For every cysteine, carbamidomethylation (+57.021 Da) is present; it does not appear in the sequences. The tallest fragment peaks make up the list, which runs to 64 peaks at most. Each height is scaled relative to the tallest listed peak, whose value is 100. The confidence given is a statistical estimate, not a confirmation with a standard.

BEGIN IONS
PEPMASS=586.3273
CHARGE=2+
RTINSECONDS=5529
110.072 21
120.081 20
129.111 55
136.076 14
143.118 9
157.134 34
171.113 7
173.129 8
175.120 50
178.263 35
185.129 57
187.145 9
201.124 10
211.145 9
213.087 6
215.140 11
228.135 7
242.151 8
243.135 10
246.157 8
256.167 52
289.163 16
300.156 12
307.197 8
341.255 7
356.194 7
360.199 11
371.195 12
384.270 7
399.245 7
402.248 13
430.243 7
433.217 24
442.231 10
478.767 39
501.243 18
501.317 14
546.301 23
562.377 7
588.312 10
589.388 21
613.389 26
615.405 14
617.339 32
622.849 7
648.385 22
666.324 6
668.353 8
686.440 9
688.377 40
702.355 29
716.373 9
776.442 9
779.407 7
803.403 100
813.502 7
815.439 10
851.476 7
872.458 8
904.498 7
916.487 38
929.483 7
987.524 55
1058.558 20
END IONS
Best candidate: IAALDAAINSGR
Reliability: 99%
Close rivals: n/a
PTMs: none | Elemental formula: C49H86N16O17 | Bond coverage: 9 of 11 | Protein match: histidine kinase (RHE_CH03609, Q2K472) | Protein's organism: Rhizobium etli | Precursor neutral mass: 1170.640 Da | Specificity: one end was not made by the enzyme | Order not fixed by the main ion series: N9-G11
Peak annotations: {"157.134": "a2", "175.120": "y1", "185.129": "b2", "228.135": "IN internal", "256.167": "b3", "300.156": "ALD internal", "371.195": "AALD internal", "433.217": "y4", "546.301": "y5", "617.339": "y6", "688.377": "y7", "803.403": "y8", "916.487": "y9", "987.524": "y10", "1058.558": "y11"}

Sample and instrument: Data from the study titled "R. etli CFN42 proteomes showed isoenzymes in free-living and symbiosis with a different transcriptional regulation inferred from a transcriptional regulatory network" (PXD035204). Source species: Rhizobium etli CFN 42. The sample: strain: CFN42; material: bacteroids from root nodules; setting: symbiosis with Phaseolus vulgaris; time: 18 days post-inoculation. Peptides were produced with trypsin as the protease. Fragment spectra were generated by HCD and measured on LTQ.